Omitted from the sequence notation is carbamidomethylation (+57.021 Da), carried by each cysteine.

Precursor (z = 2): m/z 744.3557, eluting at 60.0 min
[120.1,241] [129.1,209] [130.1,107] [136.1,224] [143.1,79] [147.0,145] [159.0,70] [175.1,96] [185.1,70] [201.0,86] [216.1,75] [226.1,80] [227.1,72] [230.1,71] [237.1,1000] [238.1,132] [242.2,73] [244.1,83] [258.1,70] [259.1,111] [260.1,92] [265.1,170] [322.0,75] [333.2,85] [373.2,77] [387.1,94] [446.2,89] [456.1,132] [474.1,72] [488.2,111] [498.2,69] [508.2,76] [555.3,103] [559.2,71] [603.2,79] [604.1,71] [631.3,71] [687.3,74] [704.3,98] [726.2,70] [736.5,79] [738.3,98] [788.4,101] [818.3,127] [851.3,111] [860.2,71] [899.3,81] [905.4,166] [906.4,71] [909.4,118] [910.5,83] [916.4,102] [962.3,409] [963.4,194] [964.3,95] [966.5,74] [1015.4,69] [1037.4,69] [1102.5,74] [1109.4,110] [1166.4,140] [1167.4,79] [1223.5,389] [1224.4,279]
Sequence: TYGGFGSNTDDILK
Match probability: 0.99
Mods: none; Molecular formula: C65H98N16O24; Precursor error: +1.9 ppm; Share of listed intensity explained: 54%; Cleavages seen: 11 of 13; Organism: Exaiptasia diaphana; Neutral mass: 1486.697 Da; Order taken from the database: T1-Y2
Identified fragments: 136.1: immonium Y, 147.0: y1+, 237.1: a2+, 242.2: y2-H2O+, 265.1: b2+, 322.0: b3+, 373.2: y3+, 488.2: y4+, 498.2: a5+, 508.2: b5-H2O+, 555.3: y10++ or a6+, 603.2: y5+, 687.3: y6-NH3+, 704.3: y6+, 818.3: y7+, 905.4: y8+, 906.4: y8+ isotope, 962.3: y9+, 963.4: y9+ isotope, 1109.4: y10+, 1166.4: y11+, 1167.4: y11+ isotope, 1223.5: y12+, 1224.4: y12+ isotope

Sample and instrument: Derived from Exaiptasia diaphana. Sample details: material: host tissue fraction (symbionts removed). The sample was digested using trypsin. Peptides were fragmented with HCD and the spectra were recorded on Orbitrap Fusion Lumos. Low-resolution MS/MS; allow 0.5 m/z on fragment masses.